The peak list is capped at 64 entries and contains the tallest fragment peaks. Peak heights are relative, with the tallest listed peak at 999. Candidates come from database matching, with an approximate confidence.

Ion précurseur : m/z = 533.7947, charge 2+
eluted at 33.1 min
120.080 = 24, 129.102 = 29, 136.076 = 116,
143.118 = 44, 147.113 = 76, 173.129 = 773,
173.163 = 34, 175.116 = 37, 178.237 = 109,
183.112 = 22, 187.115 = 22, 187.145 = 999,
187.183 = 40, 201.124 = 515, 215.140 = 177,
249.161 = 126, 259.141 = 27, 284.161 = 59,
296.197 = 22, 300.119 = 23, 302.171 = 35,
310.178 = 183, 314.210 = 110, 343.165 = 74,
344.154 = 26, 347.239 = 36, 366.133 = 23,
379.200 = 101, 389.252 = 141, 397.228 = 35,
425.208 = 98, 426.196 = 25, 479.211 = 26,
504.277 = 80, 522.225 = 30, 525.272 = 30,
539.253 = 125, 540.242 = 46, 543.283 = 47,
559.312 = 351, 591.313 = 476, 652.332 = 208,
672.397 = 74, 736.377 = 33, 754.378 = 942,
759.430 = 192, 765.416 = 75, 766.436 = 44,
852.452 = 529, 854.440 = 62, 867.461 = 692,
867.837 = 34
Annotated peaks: y(1) at 147.113, y(2) at 310.178, y(3) at 425.208, y(4) at 539.253, y(5) at 652.332, y(6) at 765.416, y(7) at 852.452, b(2) at 215.140, b(3) at 302.171, y(1)-H2O at 129.102, y(4)-NH3 at 522.225, b(3)-H2O at 284.161, a(2) at 187.145, internal-LSI-H2O at 296.197, internal-LSI at 314.210, internal-IND at 343.165, Y immonium at 136.076
Candidate: TLSIINDYK - 99%
Elemental formula: C48H79N11O16; Monoisotopic mass: 1065.5706 Da; Matched intensity: 36%; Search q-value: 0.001; Residues the ladder does not order: T1-L2

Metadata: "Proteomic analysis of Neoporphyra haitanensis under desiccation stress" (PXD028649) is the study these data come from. The origin of the sample is Pyropia haitanensis. The study asks how the intertidal red alga Neoporphyra haitanensis responds at the protein level to desiccation and rehydration cycling. Thalli were air-dried to set relative water contents and then rehydrated. These runs compare fully hydrated thalli with thalli dried to 5% relative water content, using label-free proteomics. The protease here was trypsin. Recorded with HCD fragmentation (instrument: Orbitrap Fusion Lumos).